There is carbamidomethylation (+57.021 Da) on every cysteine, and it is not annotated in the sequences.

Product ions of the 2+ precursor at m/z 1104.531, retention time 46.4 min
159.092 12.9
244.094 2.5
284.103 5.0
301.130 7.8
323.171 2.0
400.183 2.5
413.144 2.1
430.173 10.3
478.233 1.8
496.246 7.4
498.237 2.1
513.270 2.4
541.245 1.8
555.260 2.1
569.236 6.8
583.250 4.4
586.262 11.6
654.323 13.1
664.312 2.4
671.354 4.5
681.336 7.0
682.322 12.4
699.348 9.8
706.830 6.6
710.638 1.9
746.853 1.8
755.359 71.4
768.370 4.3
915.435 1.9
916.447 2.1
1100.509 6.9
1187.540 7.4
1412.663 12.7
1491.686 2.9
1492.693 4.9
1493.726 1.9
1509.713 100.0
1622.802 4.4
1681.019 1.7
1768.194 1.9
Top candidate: GVWNELPPQSGQFSGQYGTR 0.90
Elemental formula: C98H142N28O31; Bond coverage: 9 of 19; Order taken from the database: G1-E5, P8-Q9, G11-Q12, G15-Q16, Y17-R20
Fragment matches:
  496.246 y4
  681.336 y6
  768.370 y7
  915.435 y8
  1100.509 y10
  1187.540 y11
  1412.663 y13
  706.830 y13 2+
  1509.713 y14
  755.359 y14 2+
  1622.802 y15
  586.262 b5
  699.348 b6
  478.233 y4-H2O
  664.312 y6-NH3
  1491.686 y14-H2O
  1492.693 y14-NH3
  746.853 y14-NH3 2+
  569.236 b5-NH3
  682.322 b6-NH3
  671.354 a6
  244.094 int NE
  301.130 int WN
  323.171 int PPQ
  430.173 int WNE
  159.092 imm W

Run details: Biological source: Homo sapiens. Protease for the digest: trypsin. Method used for fragmentation: HCD.